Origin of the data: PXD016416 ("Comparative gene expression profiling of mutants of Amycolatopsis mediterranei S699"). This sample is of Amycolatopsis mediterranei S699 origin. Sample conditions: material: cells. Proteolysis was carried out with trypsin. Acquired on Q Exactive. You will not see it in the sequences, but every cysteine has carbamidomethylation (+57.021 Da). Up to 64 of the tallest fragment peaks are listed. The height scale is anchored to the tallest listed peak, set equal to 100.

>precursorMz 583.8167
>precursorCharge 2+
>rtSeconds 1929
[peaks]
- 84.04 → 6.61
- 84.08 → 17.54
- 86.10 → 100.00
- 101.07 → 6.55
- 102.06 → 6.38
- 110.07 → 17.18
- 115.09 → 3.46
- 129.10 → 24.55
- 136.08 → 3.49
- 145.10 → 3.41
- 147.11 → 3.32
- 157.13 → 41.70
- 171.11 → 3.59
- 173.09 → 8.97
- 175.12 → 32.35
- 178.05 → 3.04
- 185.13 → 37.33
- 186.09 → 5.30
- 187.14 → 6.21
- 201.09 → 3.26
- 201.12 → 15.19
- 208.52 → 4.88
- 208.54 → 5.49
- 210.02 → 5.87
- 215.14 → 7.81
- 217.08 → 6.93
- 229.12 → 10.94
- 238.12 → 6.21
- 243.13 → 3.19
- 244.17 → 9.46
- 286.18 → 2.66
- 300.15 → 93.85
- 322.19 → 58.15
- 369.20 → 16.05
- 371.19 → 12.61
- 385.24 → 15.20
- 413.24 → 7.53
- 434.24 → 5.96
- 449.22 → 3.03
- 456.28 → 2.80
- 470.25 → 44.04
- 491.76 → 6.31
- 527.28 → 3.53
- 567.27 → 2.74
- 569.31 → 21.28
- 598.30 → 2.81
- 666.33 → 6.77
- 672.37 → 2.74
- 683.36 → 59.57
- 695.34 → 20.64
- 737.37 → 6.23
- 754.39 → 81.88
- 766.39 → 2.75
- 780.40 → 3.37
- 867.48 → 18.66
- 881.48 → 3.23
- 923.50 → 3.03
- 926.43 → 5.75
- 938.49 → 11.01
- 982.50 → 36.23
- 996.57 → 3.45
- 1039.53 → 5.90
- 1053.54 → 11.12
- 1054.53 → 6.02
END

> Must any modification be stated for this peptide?
The answer is no.

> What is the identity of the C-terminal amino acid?
Arginine, symbol R.

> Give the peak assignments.
y1 = 175.12, y3 = 369.20, y4 = 470.25, y5 = 569.31, y6 = 683.36, y7 = 754.39, y8 = 867.48, y8^2 = 434.24, y9 = 982.50, y9^2 = 491.76, y10 = 1053.54, y10^2 = 527.28, b2 = 185.13, b3 = 300.15, b4 = 413.24, y6-17 = 666.33, y7-17 = 737.37, a2 = 157.13, a4 = 385.24, internal AN = 186.09, internal VT = 201.12, internal DL = 229.12, internal ADLA = 371.19, imm(L/I) = 86.10, imm(H) = 110.07

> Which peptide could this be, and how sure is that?
- LADLANVTGHR	high

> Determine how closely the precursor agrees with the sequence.
Compared with the calculated m/z (583.8175), the error amounts to -1.3 ppm.

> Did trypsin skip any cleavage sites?
Count: 0.